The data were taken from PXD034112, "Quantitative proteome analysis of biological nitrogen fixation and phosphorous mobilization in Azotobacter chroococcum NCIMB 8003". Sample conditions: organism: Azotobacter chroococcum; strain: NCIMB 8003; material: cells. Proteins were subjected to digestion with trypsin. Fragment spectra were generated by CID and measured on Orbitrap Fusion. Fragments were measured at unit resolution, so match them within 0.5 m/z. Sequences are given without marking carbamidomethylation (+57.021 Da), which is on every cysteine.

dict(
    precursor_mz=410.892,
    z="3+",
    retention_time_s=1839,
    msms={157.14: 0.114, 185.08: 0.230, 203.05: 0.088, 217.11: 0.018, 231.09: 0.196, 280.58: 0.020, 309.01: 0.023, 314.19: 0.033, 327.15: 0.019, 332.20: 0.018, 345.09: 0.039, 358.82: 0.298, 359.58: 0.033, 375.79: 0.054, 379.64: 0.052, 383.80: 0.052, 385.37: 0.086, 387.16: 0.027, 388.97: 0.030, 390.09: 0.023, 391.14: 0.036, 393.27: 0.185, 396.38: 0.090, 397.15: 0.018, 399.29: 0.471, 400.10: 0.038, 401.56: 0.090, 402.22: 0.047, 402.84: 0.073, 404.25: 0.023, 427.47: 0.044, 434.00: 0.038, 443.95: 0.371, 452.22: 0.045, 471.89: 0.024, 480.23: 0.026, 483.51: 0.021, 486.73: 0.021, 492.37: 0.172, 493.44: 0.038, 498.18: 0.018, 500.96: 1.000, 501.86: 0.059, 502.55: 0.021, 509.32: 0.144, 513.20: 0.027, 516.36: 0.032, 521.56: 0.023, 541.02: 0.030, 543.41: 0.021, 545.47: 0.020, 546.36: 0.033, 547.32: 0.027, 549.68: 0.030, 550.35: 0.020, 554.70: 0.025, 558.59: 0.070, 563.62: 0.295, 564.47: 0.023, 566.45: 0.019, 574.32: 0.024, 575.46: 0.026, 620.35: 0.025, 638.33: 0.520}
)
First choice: DDNGIGVSAVRK 0.99
Mods: none
Molecular formula: C50H87N17O19
Theoretical neutral mass: 1229.6364 Da
Intensity explained: 35%
Cleavages seen: 3 of 11
Neutral mass: 1229.654 Da
Residues the ladder does not order: G4-I5, G6-K12
Explained peaks: 203.05 (a2); 231.09 (b2); 345.09 (b3); 358.82 (y7++); 385.37 (y3-NH3); 443.95 (y9++); 500.96 (y10++)